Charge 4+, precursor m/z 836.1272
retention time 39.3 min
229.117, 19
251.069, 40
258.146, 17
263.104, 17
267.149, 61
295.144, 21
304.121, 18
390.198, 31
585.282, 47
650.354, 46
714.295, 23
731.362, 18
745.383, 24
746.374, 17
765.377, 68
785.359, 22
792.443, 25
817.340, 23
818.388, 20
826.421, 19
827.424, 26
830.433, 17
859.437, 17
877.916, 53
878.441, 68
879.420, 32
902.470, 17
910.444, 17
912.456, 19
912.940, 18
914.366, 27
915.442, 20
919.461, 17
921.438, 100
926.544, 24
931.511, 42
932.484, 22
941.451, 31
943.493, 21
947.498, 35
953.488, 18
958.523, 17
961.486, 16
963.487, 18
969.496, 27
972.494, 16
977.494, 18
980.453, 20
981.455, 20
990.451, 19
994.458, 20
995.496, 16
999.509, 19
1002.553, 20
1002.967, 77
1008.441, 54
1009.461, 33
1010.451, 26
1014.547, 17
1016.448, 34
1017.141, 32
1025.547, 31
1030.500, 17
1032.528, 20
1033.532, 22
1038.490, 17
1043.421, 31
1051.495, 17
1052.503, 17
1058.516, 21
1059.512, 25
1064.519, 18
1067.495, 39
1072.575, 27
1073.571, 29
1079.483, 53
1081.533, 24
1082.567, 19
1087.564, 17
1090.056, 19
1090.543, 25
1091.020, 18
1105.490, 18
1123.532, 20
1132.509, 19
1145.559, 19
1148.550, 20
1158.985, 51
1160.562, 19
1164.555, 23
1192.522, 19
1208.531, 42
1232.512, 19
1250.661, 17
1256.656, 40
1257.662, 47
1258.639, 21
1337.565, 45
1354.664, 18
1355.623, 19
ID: FFPRDSEEAEEYSGGRSEQDFIDFLNEK - 90%
Mods: none
Chemical formula: C147H209N37O53
Calculated mass: 3340.4796 Da
Precursor mass error: +0.0 ppm
Share of listed intensity explained: 33%
Backbone bonds with an ion: 12 of 27
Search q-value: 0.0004
Measured neutral mass: 3340.480 Da
Order taken from the database: P3-E8, G14-D20, F24-L25, N26-K28
Marked peaks: 921.438 [y16++], 1002.967 [y17++], 765.377 [y6+], 267.149 [a2+], 1008.441 [b8+], 1079.483 [b9+], 877.916 [y15++], 1158.985 [b20++], 650.354 [y5+], 1337.565 [b11+], 1208.531 [b10+], 1067.495 [y18++], 1016.448 [y26+++], 390.198 [y3+], 295.144 [b2+], 994.458 [y17-NH3++], 981.455 [a8+ isotope], 980.453 [a8+], 1123.532 [y9-NH3+], 1232.512 [b21++], 258.146 [y2-H2O+]

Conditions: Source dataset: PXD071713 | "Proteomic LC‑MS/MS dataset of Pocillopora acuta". The sample derives from Pocillopora acuta. The sample: material: whole larvae (pool of 10); time: planula larva. Enzyme used for proteolysis: trypsin. Data were collected with HCD fragmentation on Q Exactive HF.